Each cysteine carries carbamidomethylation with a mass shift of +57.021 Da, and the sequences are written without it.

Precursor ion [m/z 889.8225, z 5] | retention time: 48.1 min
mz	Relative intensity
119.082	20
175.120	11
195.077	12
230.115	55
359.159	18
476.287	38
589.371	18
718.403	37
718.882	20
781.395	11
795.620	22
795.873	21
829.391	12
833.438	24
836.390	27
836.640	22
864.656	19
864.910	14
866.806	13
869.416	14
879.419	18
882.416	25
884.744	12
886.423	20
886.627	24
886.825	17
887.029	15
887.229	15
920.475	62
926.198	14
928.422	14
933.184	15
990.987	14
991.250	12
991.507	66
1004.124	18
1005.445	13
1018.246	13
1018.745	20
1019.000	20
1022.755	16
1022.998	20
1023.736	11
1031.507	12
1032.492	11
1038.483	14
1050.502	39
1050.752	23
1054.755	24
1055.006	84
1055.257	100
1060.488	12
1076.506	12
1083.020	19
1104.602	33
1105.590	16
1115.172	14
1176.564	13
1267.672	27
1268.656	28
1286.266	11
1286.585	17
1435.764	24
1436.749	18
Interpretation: TQEQCVHNETKNELEKMLKCNEEHPAYLASDEITTVR
Confidence: probable
Chemical formula: C185H298N54O67S3; Calculated monoisotopic mass: 4444.0733 Da; Explained intensity: 38%; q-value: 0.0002; Taxon: Homo sapiens; Order taken from the database: T1-Q2, Q4-M17, L18-H24, P25-A26, T34-V36
Fragment assignments:
175.120 → y1
476.287 → y4
589.371 → y5
718.403 → y6
833.438 → y7
920.475 → y8
991.507 → y9
1104.602 → y10
1267.672 → y11
1435.764 → y13
230.115 → b2
359.159 → b3
1050.502 → b17++
1004.124 → b24+++
1286.266 → b32+++
886.423 → p-NH3^5
886.627 → p-NH3^5 13C
886.825 → p-NH3^5 13C2
887.029 → p-NH3^5 13C3

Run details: The sample was taken from Homo sapiens. Sample details: strain: HAP1; material: cells; genotype: ADO knockout, transfected with JUNB-FLAG plasmid; health: chronic myelogenous leukemia derived cell line; treatment: non-targeting control siRNA; dose: 25 nM siRNA; medium: IMDM; extract: JUNB-FLAG immunoprecipitation (Flag-Trap), Arg-C digest. Acquired on Orbitrap Eclipse with HCD.